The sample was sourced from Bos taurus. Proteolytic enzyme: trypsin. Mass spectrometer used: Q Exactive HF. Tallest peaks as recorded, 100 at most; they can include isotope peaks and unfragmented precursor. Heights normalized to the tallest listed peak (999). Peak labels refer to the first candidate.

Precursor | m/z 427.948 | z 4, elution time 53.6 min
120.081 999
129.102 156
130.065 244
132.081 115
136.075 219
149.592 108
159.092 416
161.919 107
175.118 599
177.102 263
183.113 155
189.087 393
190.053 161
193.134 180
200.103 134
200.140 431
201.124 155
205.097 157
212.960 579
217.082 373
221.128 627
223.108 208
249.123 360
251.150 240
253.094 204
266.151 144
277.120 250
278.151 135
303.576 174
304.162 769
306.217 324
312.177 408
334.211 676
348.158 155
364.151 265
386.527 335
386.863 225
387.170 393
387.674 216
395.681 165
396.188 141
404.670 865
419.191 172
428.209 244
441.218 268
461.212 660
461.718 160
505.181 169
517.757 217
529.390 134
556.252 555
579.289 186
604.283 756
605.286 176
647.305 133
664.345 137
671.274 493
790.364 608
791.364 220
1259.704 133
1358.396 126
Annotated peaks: immonium F at 120.08, y4 at 604.28, y5 at 790.36, y1 at 175.12, immonium W at 159.09, y2 at 312.18, a2 at 189.09, y5-NH3++ at 387.17, b2 at 217.08, y3 at 441.22, b3 at 364.15, y5 M+1 at 791.36, immonium Y at 136.08, y5-NH3++ M+1 at 387.67, y4 M+1 at 605.29, y5++ at 395.68
First choice: SEFEAQNIWYEHR
Probability correct: 0.99
Next best: none
Mods: none
Molecular formula: C77H105N21O24
Theoretical neutral mass: 1707.7641 Da
Explained intensity: 35%
Bonds covered: 7 of 12
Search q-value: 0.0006
From protein: Isocitrate dehydrogenase [NADP] cytoplasmic (IDH1, Q9XSG3)
Organism: Bos taurus
Measured neutral mass: 1707.763 Da